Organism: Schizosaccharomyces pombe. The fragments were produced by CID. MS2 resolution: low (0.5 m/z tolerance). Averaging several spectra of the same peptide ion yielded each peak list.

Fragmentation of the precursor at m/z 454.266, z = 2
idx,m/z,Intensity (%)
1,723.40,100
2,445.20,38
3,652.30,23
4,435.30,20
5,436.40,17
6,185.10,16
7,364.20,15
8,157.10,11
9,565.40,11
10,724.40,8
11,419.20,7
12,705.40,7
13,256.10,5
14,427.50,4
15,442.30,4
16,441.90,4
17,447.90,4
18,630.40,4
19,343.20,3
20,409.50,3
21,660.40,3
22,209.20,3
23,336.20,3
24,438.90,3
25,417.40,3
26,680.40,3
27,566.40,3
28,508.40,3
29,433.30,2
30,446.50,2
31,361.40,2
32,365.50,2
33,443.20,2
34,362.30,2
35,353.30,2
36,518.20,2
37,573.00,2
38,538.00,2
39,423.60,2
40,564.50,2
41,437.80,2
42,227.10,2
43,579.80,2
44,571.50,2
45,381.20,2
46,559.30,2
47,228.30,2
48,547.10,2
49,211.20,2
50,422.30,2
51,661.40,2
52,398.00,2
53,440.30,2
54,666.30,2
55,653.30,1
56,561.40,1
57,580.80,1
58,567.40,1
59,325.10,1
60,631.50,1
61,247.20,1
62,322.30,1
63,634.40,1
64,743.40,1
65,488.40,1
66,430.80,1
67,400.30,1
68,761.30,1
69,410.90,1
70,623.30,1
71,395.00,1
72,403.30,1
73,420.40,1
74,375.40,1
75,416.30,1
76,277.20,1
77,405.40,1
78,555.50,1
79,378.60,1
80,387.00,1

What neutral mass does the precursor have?
906.517 Da [(m/z − 1.00728) × 2].

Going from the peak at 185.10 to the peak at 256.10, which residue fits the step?
Gap 71.00: alanine (A), residue mass 71.04.

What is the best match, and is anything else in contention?
ALASGFTLK
Probability correct: 0.99

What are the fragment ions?
y4	508.40
y5	565.40
y6	652.30
y7	723.40
b2	185.10
b3	256.10
y7-H2O	705.40
b7-H2O	630.40
a2	157.10
parent-H2O²⁺	445.20
y5 M+1	566.40
b7-H2O M+1	631.50
y6 M+1	653.30
y7 M+1	724.40